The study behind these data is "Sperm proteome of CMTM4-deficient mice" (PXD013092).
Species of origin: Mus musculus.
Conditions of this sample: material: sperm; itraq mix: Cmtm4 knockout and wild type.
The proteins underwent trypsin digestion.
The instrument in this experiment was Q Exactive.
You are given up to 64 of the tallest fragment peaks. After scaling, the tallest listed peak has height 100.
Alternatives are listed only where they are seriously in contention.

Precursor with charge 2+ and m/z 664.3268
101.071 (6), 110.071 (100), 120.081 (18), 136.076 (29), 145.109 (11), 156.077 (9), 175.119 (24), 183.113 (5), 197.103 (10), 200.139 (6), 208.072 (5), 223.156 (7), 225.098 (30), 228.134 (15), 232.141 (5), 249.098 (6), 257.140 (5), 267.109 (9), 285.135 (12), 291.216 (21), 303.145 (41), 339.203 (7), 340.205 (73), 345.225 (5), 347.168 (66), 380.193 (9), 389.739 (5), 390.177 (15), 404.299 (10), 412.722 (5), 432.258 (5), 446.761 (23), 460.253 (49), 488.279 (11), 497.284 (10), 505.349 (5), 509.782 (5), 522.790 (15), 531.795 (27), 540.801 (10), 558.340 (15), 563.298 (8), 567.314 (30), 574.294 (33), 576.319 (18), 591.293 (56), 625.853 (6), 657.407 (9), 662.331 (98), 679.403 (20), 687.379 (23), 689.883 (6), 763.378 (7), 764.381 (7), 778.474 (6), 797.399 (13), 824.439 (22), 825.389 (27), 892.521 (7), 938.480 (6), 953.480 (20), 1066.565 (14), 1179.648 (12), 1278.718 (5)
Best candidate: (+144.10)-SDIMAYLSHF - 0.99
Theoretical neutral mass: 1326.6400 Da | Precursor mass error: -0.7 ppm | Taxon: Mus musculus | Specificity: one end was not made by the enzyme | Stretches of unproven order: H9-F10
Explained peaks:
101.071 6 none
110.071 100 imm. H
120.081 18 imm. F
136.076 29 imm. Y
145.109 11 tag ion
156.077 9 none
175.119 24 none
183.113 5 none
197.103 10 internal SH-CO
200.139 6 none
208.072 5 none
223.156 7 none
225.098 30 internal SH
228.134 15 none
232.141 5 b1
249.098 6 none
257.140 5 none
267.109 9 none
285.135 12 y2-H2O
291.216 21 none
303.145 41 y2
339.203 7 none
340.205 73 none
345.225 5 none
347.168 66 b2
380.193 9 none
389.739 5 none
390.177 15 y3
404.299 10 none
412.722 5 none
432.258 5 a3
446.761 23 none
460.253 49 b3
488.279 11 none
497.284 10 none
505.349 5 none
509.782 5 none
522.790 15 none
531.795 27 none
540.801 10 none
558.340 15 none
563.298 8 a4
567.314 30 none
574.294 33 none
576.319 18 none
591.293 56 b4
625.853 6 none
657.407 9 none
662.331 98 b5
679.403 20 none
687.379 23 none
689.883 6 none
763.378 7 none
764.381 7 none
778.474 6 none
797.399 13 a6
824.439 22 none
825.389 27 b6
892.521 7 none
938.480 6 b7
953.480 20 none
1066.565 14 none
1179.648 12 none
1278.718 5 none